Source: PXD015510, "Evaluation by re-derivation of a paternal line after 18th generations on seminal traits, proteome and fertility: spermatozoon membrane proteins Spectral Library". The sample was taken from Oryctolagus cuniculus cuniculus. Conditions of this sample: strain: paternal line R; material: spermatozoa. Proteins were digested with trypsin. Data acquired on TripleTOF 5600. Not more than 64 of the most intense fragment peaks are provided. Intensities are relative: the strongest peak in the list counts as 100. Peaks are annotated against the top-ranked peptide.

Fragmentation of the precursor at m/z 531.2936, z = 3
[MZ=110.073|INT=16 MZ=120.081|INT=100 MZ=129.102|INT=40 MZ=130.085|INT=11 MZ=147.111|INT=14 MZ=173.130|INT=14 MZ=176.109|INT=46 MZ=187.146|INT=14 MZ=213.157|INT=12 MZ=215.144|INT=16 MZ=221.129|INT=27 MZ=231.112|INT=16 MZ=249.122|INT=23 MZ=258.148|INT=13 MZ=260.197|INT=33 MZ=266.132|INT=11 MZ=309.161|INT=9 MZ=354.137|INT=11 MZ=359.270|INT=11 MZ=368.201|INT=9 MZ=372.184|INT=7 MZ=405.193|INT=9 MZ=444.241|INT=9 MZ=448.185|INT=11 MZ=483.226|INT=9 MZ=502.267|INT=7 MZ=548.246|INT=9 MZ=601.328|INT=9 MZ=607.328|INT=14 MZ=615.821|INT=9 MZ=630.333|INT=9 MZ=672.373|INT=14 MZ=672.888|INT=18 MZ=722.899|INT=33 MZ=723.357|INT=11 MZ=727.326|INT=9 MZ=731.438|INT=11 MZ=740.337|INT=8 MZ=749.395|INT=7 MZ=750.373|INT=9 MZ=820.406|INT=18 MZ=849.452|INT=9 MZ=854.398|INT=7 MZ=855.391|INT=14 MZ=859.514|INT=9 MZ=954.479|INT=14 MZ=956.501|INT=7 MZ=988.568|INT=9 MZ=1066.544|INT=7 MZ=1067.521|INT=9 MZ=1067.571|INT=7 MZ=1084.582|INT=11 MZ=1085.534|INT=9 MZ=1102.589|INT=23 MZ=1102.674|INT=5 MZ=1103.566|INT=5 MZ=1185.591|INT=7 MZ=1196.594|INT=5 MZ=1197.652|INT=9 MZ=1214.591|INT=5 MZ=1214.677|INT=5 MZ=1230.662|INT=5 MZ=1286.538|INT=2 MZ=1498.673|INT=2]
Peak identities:
y1 +K: 147.111
y2 +L: 260.197
y3 +V: 359.270
y6 +KED: 731.438
y7 +K: 859.514
y8 +E: 988.568
y9 +N: 1102.589
y10 +Q: 1230.662
y11++ +I: 672.373
y12++ +T: 722.899
b2 +FT: 249.122
y1-H2O: 129.102
y1-NH3: 130.085
y9-H2O: 1084.582
y10-NH3++: 607.328
b2-H2O: 231.112
a2: 221.129
int. VL: 213.157
int. NEK: 372.184
imm(F): 120.081
Peptide: FTIQNEKKEDVLK
Certainty: confident, 99%
PTMs: none; Precursor error: -1.7 ppm; Share of listed intensity explained: 49%; Cleavages seen: 10 of 12; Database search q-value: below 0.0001; Protein: Phospholipid scramblase (PLSCR1, G1T4A4)